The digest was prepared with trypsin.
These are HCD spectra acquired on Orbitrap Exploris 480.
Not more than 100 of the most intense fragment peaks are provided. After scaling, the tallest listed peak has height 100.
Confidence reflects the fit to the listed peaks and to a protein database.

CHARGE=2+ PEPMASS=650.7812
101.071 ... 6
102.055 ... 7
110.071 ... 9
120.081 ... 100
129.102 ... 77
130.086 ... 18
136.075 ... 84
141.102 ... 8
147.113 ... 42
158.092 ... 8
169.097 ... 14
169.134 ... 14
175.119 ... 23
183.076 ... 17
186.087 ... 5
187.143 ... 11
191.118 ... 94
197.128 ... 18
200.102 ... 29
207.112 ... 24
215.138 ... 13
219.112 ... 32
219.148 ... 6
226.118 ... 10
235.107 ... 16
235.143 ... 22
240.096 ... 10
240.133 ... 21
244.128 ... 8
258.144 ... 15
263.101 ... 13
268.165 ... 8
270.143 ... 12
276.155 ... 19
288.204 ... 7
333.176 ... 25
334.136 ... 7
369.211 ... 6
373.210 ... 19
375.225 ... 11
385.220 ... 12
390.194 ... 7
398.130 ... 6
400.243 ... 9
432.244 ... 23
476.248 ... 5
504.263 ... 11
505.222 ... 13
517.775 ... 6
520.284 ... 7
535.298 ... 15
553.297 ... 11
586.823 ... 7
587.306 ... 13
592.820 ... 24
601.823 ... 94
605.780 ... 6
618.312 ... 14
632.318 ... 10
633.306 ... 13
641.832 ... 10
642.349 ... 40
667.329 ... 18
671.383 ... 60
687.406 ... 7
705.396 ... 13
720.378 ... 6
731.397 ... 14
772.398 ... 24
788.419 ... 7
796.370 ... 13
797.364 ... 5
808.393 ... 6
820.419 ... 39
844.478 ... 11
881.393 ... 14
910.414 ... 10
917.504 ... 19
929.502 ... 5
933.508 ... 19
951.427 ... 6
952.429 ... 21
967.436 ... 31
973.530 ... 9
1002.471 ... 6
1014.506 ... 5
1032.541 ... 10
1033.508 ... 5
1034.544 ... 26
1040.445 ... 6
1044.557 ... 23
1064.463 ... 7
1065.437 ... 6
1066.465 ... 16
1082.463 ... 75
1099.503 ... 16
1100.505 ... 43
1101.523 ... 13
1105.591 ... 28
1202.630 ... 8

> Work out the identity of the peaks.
[(102.055, "E immonium"), (120.081, "F immonium"), (129.102, "y1-H2O"), (130.086, "y1-NH3"), (136.075, "Y immonium"), (147.113, "y1"), (191.118, "a2"), (219.112, "b2"), (258.144, "y2-H2O"), (276.155, "y2"), (334.136, "b3"), (375.225, "y3"), (504.263, "y4"), (667.329, "y5"), (796.370, "y6"), (910.414, "y7"), (967.436, "y8"), (1065.437, "y9-NH3"), (1082.463, "y9")]

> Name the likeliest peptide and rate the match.
AFDGNEYEVEK
P(correct): 90%
Alternatives: none

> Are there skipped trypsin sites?
No.